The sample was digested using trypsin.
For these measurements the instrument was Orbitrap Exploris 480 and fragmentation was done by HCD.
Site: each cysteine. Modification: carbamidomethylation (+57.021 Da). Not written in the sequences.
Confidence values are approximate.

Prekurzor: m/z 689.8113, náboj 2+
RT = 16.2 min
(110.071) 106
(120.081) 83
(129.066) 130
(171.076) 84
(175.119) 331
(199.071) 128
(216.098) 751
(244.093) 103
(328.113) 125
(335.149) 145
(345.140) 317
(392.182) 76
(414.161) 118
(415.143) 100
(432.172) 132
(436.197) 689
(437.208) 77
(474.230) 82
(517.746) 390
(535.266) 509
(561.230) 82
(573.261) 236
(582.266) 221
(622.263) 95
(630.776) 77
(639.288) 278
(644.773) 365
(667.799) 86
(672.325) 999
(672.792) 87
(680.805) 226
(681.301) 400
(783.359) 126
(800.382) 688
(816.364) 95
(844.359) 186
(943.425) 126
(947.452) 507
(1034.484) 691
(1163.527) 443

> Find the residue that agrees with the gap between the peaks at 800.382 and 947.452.
Gap 147.070: phenylalanine (F), residue mass 147.068.

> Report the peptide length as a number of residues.
The peptide has 11 residues.

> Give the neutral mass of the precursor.
Applying (m/z − 1.00728) × 2 yields 1377.608 Da.

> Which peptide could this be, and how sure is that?
TNESFQHVTCR 99%

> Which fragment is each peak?
110.071  Imm-H
120.081  Imm-F
175.119  y1
199.071  b2-NH3
216.098  b2
244.093  int NE
328.113  b3-NH3
335.149  y2
345.140  b3
392.182  y6-NH3^2
414.161  b4-H2O
415.143  b4-NH3
432.172  b4
436.197  y3
474.230  y7^2
517.746  y8^2
535.266  y4
561.230  b5-H2O
573.261  y9-H2O^2
582.266  y9^2
630.776  y10-NH3^2
639.288  y10^2
672.325  y5
680.805  prec-H2O^2
681.301  prec-NH3^2
783.359  y6-NH3
800.382  y6
816.364  a7
844.359  b7
943.425  b8
947.452  y7
1034.484  y8
1163.527  y9

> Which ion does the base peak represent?
Peak m/z 672.325 -> y5: the last 5 residues (HVTCR), charge 1+.

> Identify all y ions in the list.
y1, y2, y3, y4, y5, y6, y7, y8, y9 and y10.

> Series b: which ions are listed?
b2, b3, b4, b7 and b8.